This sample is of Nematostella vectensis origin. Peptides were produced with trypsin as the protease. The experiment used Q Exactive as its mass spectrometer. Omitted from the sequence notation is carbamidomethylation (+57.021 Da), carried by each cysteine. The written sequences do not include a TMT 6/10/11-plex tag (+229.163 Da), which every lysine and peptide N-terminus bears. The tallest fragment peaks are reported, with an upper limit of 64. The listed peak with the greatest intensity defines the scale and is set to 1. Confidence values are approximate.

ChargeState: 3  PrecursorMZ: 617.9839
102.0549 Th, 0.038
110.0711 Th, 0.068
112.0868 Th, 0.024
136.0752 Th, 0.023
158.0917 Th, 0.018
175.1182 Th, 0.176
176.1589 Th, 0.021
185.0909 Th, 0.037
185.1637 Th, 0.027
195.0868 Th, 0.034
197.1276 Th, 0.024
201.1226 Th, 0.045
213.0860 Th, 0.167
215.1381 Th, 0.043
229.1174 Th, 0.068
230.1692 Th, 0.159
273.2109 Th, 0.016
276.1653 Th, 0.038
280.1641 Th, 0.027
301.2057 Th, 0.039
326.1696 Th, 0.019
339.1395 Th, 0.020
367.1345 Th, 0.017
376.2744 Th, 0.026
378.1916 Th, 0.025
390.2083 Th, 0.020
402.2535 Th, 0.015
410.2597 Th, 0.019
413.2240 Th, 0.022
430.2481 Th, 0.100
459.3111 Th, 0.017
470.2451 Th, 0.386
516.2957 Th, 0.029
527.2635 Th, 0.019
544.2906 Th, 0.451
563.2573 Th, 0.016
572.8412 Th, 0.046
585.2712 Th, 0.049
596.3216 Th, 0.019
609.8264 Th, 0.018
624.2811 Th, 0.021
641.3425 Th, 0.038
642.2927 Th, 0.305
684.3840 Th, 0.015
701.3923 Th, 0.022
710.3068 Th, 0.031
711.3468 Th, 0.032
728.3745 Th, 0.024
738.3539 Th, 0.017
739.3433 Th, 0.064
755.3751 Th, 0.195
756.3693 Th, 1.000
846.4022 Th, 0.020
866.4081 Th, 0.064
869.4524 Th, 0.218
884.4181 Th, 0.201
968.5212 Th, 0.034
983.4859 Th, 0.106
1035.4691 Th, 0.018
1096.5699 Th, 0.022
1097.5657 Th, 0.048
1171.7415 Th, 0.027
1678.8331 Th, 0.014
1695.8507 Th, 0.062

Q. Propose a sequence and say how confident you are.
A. AENPDIVEIGDGHTR
Est. probability: 99%

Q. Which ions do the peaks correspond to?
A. [(175.1182, "y1 +R"), (276.1653, "y2 +T"), (413.2240, "y3 +H"), (470.2451, "y4 +G"), (585.2712, "y5 +D"), (642.2927, "y6 +G"), (755.3751, "y7 +I"), (378.1916, "y7++"), (884.4181, "y8 +E"), (983.4859, "y9 +V"), (1096.5699, "y10 +I"), (301.2057, "b1 +A"), (430.2481, "b2 +E"), (544.2906, "b3 +N"), (641.3425, "b4 +P"), (756.3693, "b5 +D"), (869.4524, "b6 +I"), (968.5212, "b7 +V"), (1097.5657, "b8 +E"), (158.0917, "y1-NH3"), (624.2811, "y6-H2O"), (866.4081, "y8-H2O"), (527.2635, "b3-NH3"), (738.3539, "b5-H2O"), (739.3433, "b5-NH3"), (273.2109, "a1"), (402.2535, "a2"), (516.2957, "a3"), (728.3745, "a5"), (185.0909, "internal PD-CO"), (195.0868, "internal GH"), (201.1226, "internal DI-CO"), (213.0860, "internal PD"), (229.1174, "internal DI"), (326.1696, "internal PDI"), (367.1345, "internal GDGH"), (102.0549, "immonium E"), (110.0711, "immonium H"), (112.0868, "immonium R-NH3"), (230.1692, "tag ion")]

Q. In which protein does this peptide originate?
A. BIG2 domain-containing protein (NEMVEDRAFT_v1g243793, A7S9N9), residues 375 to 389.